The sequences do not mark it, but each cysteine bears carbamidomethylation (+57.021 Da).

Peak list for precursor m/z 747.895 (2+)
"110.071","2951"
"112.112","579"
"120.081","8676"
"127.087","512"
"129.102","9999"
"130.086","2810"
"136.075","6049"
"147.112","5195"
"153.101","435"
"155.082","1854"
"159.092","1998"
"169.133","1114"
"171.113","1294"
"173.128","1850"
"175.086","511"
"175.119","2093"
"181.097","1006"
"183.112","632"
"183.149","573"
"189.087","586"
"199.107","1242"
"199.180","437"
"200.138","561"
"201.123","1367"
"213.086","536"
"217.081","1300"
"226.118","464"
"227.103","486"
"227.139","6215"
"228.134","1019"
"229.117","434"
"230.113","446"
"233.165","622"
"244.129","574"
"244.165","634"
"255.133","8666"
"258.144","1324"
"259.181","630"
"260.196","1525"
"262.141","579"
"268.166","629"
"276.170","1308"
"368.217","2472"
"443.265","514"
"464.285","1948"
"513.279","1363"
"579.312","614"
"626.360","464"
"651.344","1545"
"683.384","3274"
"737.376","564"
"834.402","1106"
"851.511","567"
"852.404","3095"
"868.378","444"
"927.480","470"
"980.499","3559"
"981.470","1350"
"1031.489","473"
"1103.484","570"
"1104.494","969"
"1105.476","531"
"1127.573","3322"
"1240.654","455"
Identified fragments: 147.112 y1; 260.196 y2; 464.285 y4; 579.312 y5; 737.376 y7; 852.404 y8; 980.499 y9; 1127.573 y10; 1240.654 y11; 255.133 b2; 368.217 b3; 129.102 y1-H2O; 130.086 y1-NH3; 834.402 y8-H2O; 227.139 a2; 244.129 int. KD; 276.170 int. FK; 120.081 imm. F
Peptide call: [+26.0157]-DLLFKDSADGFLK
Confidence: probable
Alternatives: -
Calculated monoisotopic mass: 1493.7766 Da | Bonds covered: 9 of 12 | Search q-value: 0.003 | Protein match: Serotransferrin (TF, Q29443) | Protein positions: 315-327 | Observed mass: 1493.775 Da | Order not shown by the fragments: D1-L2, S7-A8, G10-F11

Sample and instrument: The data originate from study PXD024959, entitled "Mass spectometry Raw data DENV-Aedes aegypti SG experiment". Species in the dataset: Aedes aegypti and Dengue virus. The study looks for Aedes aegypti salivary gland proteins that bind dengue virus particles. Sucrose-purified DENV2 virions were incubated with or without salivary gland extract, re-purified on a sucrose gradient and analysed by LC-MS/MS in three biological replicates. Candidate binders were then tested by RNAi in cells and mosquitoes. Digested with trypsin.